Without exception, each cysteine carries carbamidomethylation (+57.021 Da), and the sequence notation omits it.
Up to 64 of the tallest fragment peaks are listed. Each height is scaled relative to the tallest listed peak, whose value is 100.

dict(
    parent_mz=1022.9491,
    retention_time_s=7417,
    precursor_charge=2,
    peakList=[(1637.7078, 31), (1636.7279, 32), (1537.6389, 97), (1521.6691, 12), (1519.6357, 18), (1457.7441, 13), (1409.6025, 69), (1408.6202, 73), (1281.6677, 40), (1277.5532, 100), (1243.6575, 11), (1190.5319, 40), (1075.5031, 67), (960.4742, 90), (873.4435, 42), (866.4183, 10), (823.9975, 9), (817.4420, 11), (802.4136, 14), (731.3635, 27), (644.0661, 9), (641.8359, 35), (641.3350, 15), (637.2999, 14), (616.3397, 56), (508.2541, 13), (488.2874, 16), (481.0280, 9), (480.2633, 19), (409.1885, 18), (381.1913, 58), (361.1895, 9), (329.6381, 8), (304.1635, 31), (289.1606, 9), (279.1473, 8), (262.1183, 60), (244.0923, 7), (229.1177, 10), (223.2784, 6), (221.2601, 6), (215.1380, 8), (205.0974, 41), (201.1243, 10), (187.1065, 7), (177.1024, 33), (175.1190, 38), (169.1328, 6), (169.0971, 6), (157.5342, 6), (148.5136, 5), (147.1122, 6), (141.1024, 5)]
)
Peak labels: 175.1190 is y1 | 304.1635 is y2 | 488.2874 is y4 | 616.3397 is y5 | 731.3635 is y6 | 802.4136 is y7 | 873.4435 is y8 | 960.4742 is y9 | 1075.5031 is y10 | 1190.5319 is y11 | 1277.5532 is y12 | 1408.6202 is y13 | 1537.6389 is y14 | 1636.7279 is y15 | 205.0974 is b2 | 262.1183 is b3 | 409.1885 is b4 | 508.2541 is b5 | 637.2999 is b6 | 1519.6357 is y14-H2O | 177.1024 is a2 | 381.1913 is a4 | 480.2633 is a5 | 201.1243 is internal-VE-CO | 229.1177 is internal-VE | 244.0923 is internal-DQ
Interpretation: GFGFVEMSDDSAADQAIER
Confidence: 0.99
PTMs: none
Elemental formula: C86H129N23O33S
Calculated monoisotopic mass: 2043.8844 Da
Share of listed intensity explained: 74%
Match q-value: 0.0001
Taxon: Bdellovibrio bacteriovorus
Order not shown by the fragments: G1-F2, A16-I17

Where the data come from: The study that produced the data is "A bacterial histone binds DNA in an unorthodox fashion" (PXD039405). Recorded for this sample: organism: Bdellovibrio bacteriovorus; material: cells; extract: whole cell extract; method: Q Exactive, HCD, 120 min gradient. The protein sample was treated with trypsin for digestion. Note that fragmentation was by HCD.